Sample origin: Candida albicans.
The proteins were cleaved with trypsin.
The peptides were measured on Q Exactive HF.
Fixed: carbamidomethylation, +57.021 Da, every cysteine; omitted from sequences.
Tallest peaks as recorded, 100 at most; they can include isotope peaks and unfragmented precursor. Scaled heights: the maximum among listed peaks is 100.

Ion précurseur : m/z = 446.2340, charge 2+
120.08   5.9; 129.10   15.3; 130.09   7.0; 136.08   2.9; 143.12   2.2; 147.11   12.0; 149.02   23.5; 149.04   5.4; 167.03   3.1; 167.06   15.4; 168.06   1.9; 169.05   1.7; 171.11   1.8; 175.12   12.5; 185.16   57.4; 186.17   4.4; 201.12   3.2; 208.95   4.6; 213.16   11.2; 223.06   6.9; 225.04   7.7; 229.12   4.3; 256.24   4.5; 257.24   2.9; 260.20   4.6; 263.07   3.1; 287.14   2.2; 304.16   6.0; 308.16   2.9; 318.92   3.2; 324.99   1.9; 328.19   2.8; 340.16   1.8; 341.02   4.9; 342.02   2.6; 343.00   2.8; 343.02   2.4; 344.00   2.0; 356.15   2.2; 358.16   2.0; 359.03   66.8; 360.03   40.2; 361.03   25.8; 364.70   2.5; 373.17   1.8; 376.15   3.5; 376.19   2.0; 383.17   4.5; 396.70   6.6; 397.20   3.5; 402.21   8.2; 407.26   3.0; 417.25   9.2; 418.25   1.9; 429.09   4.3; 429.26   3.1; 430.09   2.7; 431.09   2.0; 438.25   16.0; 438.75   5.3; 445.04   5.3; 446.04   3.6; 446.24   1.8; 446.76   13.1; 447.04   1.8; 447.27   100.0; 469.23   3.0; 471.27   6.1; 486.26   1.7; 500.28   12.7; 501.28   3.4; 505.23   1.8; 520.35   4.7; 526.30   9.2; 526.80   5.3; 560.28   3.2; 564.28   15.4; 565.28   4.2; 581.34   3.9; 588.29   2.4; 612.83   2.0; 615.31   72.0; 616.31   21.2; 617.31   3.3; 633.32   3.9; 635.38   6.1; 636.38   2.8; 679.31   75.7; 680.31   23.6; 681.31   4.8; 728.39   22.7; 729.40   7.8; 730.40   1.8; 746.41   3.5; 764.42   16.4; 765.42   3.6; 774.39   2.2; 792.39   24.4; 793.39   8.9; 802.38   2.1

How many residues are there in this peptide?
7 amino acid residues.

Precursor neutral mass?
A neutral mass of 890.453 Da follows from (m/z − 1.00728) × 2.

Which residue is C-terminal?
Arginine, symbol R.

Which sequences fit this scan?
VLDM[Oxidation]IER (confidence 99%)

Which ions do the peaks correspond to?
175.12 y(1); 185.16 a(2); 186.17 a(2) isotope; 213.16 b(2); 287.14 y(2)-NH3; 304.16 y(2); 308.16 y(5)-CH4SO++; 328.19 b(3); 340.16 y(5)++; 364.70 y(6)-CH4SO++; 376.15 LDM[Oxidation] internal; 396.70 y(6)++; 397.20 y(6)++ isotope; 417.25 y(3); 418.25 y(3) isotope; 500.28 y(4)-CH4SO; 501.28 y(4)-CH4SO isotope; 564.28 y(4); 565.28 y(4) isotope; 615.31 y(5)-CH4SO; 616.31 y(5)-CH4SO isotope; 617.31 y(5)-CH4SO 2nd isotope; 679.31 y(5); 680.31 y(5) isotope; 681.31 y(5) 2nd isotope; 728.39 y(6)-CH4SO; 729.40 y(6)-CH4SO isotope; 730.40 y(6)-CH4SO 2nd isotope; 774.39 y(6)-H2O; 792.39 y(6); 793.39 y(6) isotope
Likely interfering peptide: KEDLFLK (2+), giving 147.11 y(1); 260.20 y(2); 373.17 b(3); 407.26 y(3); 486.26 b(4); 520.35 y(4); 633.32 b(5); 635.38 y(5); 746.41 b(6); 764.42 y(6)